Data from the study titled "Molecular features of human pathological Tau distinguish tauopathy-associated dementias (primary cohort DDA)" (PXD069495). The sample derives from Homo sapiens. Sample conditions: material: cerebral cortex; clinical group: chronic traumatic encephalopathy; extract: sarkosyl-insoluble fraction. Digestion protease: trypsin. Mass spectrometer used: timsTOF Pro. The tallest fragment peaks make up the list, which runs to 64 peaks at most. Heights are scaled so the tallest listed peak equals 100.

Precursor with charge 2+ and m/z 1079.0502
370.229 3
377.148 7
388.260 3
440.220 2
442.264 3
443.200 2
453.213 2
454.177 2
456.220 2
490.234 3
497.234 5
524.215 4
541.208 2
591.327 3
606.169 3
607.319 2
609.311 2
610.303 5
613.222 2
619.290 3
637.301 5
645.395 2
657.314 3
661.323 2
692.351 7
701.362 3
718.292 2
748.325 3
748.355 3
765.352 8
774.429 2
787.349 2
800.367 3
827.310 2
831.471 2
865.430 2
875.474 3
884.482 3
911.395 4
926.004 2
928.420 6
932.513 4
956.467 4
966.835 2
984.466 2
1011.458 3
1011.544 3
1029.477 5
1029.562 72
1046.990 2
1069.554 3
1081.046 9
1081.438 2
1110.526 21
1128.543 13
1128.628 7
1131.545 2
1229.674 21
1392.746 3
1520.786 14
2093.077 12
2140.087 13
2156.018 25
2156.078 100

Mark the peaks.
y3 +QLK at 388.26 | y6 +GVT at 645.40 | y7 +E at 774.43 | y8 +T at 875.47 | y9 +G at 932.51 | y10 +P at 1029.56 | y11 +V at 1128.63 | y12 +T at 1229.67 | y13 +Y at 1392.75 | y14 +Q at 1520.79 | b4 at 377.15 | b5 +F at 524.22 | b6 +L at 637.30 | b7 +Q at 765.35 | b8 +Y at 928.42 | b9 +T at 1029.48 | b10 +V at 1128.54 | y10-H2O at 1011.54 | b6-H2O at 619.29 | b7-CH4SO at 701.36 | b7-NH3 at 748.33 | b8-NH3 at 911.40 | b9-H2O at 1011.46 | b10-H2O at 1110.53 | int(VTQL) at 442.26

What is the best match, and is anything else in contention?
ATGM(ox)FLQYTVPGTEGVTQLK
How sure: near certain

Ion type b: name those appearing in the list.
b4, b5, b6, b7, b8, b9 and b10.

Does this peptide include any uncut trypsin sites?
The peptide contains none.